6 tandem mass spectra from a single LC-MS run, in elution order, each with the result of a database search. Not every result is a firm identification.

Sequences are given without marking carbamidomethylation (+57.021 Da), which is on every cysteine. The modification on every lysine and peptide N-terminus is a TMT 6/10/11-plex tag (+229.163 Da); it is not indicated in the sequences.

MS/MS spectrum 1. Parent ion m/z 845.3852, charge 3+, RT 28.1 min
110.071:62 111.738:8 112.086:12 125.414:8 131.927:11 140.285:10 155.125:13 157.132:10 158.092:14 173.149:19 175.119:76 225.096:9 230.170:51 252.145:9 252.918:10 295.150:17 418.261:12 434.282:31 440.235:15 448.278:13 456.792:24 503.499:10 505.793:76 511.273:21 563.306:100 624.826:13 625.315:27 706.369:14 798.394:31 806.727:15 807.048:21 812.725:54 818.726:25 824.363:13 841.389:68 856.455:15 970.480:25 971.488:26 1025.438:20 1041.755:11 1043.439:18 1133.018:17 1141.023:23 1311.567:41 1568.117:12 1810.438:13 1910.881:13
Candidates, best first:
#1 GNKHDDGTQS[+79.9663]DSENAGAHR (70%)
#2 GNKHDDGT[+79.9663]QSDSENAGAHR (30%)
From protein: Centrosomal protein of 170 kDa (CEP170, Q5SW79)
Peak identities (best match):
imm H 110.071
imm R-NH3 112.086
y1-NH3 158.092
y1 175.119
tag ion 230.170
y2-NH3 295.150
y4 440.235
b4^2+ 448.278
b5^2+ 505.793
y5 511.273
b6^2+ 563.306
y6 625.315
b9^2+ 706.369
b11-H3PO4^2+ 798.394
p-H3PO4^3+ 812.725
y8-NH3 824.363
y8 841.389
y10-H3PO4 1025.438
y13-H3PO4 1311.567

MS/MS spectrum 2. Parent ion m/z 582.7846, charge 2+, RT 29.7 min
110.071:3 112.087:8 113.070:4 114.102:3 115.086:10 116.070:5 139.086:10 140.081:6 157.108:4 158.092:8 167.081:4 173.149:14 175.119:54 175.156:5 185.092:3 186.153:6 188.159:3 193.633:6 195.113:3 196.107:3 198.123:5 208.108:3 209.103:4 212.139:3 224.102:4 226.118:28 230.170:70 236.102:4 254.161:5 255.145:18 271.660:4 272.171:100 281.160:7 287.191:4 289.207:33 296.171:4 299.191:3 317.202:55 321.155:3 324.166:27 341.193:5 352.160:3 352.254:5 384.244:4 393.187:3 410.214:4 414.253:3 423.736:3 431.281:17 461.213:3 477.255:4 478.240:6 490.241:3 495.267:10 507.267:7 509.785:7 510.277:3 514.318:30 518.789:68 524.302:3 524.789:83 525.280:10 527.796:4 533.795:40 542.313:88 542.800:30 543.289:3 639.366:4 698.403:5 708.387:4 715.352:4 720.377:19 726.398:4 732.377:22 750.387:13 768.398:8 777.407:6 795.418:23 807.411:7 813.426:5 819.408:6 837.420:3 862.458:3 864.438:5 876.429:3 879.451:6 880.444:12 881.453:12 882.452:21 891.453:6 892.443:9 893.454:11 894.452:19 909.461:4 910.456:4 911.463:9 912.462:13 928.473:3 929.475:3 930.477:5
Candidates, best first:
#1 SPNPST[+79.9663]PR (80%)
#2 SPNPS[+79.9663]TPR (10%)
From protein: Ribosomal L1 domain-containing protein 1 (RSL1D1, O76021)
Peak identities (best match):
imm R-NH3 112.087
y1-H2O 157.108
y1-NH3 158.092
y1 175.119
tag ion 230.170
y2-H2O 254.161
y2-NH3 255.145
y2 272.171
a1 289.207
b1 317.202
b2 414.253
p-H3PO4^2+ 533.795
y7-H3PO4 750.387
b6-H3PO4 795.418

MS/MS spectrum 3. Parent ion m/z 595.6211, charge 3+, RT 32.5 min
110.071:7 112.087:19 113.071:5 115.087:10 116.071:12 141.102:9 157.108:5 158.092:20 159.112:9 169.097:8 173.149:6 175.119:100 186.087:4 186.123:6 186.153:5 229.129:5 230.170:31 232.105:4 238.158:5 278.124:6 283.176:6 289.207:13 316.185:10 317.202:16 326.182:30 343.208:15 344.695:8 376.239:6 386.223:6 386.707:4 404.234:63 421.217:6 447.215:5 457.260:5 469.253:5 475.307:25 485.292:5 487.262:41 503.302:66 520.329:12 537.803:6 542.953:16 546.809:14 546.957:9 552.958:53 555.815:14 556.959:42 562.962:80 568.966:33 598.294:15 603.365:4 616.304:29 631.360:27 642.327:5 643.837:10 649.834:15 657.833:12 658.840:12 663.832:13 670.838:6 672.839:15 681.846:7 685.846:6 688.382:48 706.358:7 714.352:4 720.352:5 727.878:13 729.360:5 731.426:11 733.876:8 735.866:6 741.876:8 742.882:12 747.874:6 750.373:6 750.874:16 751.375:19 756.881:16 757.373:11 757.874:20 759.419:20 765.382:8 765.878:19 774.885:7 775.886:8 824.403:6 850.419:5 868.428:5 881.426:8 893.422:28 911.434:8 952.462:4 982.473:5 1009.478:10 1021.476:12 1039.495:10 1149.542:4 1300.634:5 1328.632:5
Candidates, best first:
#1 SSVQGASS[+79.9663]REGSPAR (90%)
#2 SSVQGAS[+79.9663]SREGSPAR (10%)
Error: -0.1 ppm | Explained intensity: 53% | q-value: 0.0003 | From protein: BAG family molecular chaperone regulator 3 (BAG3, O95817)
Peak identities (best match):
imm R-NH3 112.087
internal PA-CO 141.102
y1-H2O 157.108
y1-NH3 158.092
internal PA 169.097
y1 175.119
internal QG 186.087
y2-NH3 229.129
tag ion 230.170
a1 289.207
b1 317.202
y3-NH3 326.182
y3 343.208
a2 376.239
b2-H2O 386.223
y7^2+ 386.707
b2 404.234
y8-H3PO4^2+ 421.217
y5-H2O 469.253
a3 475.307
b3-H2O 485.292
y5 487.262
b3 503.302
p-H3PO4^3+ 562.962
y6-H2O 598.294
a4 603.365
y6 616.304
b4 631.360
y13-H3PO4^2+ 642.327
b12-H3PO4^2+ 672.839
y14-H3PO4^2+ 685.846
b5 688.382
a6 731.426
b14-H3PO4^2+ 756.881
b6 759.419

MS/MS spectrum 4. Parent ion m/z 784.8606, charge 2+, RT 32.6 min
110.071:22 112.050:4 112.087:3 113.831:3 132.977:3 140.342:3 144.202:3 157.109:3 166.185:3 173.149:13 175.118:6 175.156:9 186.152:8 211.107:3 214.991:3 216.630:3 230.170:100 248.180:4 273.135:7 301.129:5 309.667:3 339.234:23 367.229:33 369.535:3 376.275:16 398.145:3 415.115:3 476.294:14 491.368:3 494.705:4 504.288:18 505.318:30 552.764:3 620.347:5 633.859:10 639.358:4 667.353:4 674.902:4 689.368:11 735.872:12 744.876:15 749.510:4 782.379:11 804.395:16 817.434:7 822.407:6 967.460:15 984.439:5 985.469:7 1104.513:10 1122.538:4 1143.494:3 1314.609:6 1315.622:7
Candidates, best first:
#1 HHYDS[+79.9663]DEK (99%)
Error: -0.5 ppm | Explained intensity: 68% | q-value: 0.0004 | From protein: ATP-dependent RNA helicase DDX50 (DDX50, Q9BQ39)
Peak identities:
imm H 110.071
tag ion 230.170
internal HY-CO 273.135
internal HY 301.129
a1 339.234
b1 367.229
y1 376.275
a2 476.294
b2 504.288
y2 505.318
y7-H3PO4^2+ 552.764
y3 620.347
a3 639.358
b3 667.353
y4-H3PO4 689.368
p-H3PO4^2+ 735.872
b4 782.379
y5-H3PO4 804.395
y6-H3PO4 967.460
y7-H3PO4 1104.513

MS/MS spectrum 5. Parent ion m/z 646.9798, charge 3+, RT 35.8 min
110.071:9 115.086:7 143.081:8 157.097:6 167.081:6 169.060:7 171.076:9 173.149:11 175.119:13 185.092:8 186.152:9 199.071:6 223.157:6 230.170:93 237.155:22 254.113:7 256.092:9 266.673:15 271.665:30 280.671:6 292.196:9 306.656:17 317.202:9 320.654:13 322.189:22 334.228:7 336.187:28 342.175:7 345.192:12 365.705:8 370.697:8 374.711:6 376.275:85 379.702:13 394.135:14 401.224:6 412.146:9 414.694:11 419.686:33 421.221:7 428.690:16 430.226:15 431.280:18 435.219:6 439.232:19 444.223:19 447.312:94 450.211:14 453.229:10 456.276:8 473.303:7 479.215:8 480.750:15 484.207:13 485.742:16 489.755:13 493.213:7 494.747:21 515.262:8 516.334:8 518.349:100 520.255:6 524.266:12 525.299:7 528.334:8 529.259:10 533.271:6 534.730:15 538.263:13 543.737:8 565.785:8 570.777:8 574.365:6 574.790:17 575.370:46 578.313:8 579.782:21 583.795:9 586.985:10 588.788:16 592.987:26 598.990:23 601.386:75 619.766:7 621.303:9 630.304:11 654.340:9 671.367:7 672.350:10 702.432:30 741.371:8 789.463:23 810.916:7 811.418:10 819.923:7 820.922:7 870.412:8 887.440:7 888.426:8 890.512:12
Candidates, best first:
#1 SRS[+79.9663]ESETSTM[+15.9949]AAK (80%)
#2 SRSES[+79.9663]ETSTM[+15.9949]AAK (20%)
From protein: Protein ARK2N (ARK2N, Q96B23)
Peak identities (best match):
tag ion 230.170
b2^2+ 237.155
b3-H3PO4^2+ 271.665
b1 317.202
b3^2+ 320.654
b4-H3PO4^2+ 336.187
y5-H2O^2+ 374.711
y1 376.275
b5-H3PO4^2+ 379.702
b5-H2O^2+ 419.686
b5^2+ 428.690
b6-H3PO4^2+ 444.223
y2 447.312
b2-NH3 456.276
b2 473.303
b6-H2O^2+ 484.207
b6^2+ 493.213
b7-H3PO4^2+ 494.747
y3 518.349
y8-H2O^2+ 533.271
b7-H2O^2+ 534.730
b8-H3PO4^2+ 538.263
b7^2+ 543.737
b9-H3PO4^2+ 588.788
y4-CH4SO 601.386
b4-H3PO4 671.367
y5-CH4SO 702.432
y6-CH4SO 789.463
b6-H3PO4 887.440
y7-CH4SO 890.512

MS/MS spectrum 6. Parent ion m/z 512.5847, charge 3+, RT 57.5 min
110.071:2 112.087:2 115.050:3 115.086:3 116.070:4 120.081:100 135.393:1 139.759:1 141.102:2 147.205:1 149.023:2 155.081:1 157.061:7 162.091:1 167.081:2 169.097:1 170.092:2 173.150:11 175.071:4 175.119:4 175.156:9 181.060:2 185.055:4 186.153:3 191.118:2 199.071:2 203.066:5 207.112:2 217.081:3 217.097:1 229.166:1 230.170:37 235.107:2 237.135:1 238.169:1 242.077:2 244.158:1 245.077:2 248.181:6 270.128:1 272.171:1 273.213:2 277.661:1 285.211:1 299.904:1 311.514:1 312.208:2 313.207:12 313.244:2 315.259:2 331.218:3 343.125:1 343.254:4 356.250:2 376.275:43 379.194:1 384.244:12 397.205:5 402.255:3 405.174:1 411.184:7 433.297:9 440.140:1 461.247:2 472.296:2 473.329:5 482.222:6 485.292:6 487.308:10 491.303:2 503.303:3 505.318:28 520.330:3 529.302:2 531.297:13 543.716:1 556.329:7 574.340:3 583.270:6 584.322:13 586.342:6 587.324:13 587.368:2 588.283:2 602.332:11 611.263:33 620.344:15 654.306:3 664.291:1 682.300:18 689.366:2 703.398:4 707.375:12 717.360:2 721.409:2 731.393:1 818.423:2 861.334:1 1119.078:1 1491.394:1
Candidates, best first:
#1 T[+79.9663]AEAFSDEK (99%)
Error: +0.0 ppm | Explained intensity: 63% | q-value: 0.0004 | From protein: tRNA (guanine(37)-N(1))-methyltransferase (TRMT5, Q32P41)
Peak identities:
imm F 120.081
internal SD-CO 175.071
internal SD-H2O 185.055
internal SD 203.066
internal FS-CO 207.112
internal DE-CO 217.081
internal FS-H2O 217.097
tag ion 230.170
internal FS 235.107
y2-H2O^2+ 244.158
internal DE 245.077
y1 376.275
b2-H3PO4 384.244
b1 411.184
b2 482.222
y2-H2O 487.308
y2 505.318
a3 583.270
b4-H3PO4 584.322
y3-H2O 602.332
b3 611.263
y3 620.344
a4 654.306
b4-H2O 664.291
b4 682.300
y4-H2O 689.366
y4 707.375
b5-H3PO4 731.393
b6-H3PO4 818.423

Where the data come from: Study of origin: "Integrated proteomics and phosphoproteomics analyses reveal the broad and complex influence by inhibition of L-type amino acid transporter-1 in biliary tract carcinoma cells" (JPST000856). The sample analysed here came from Homo sapiens. Peptides were generated by digestion with trypsin. Mass spectrometer: Q Exactive.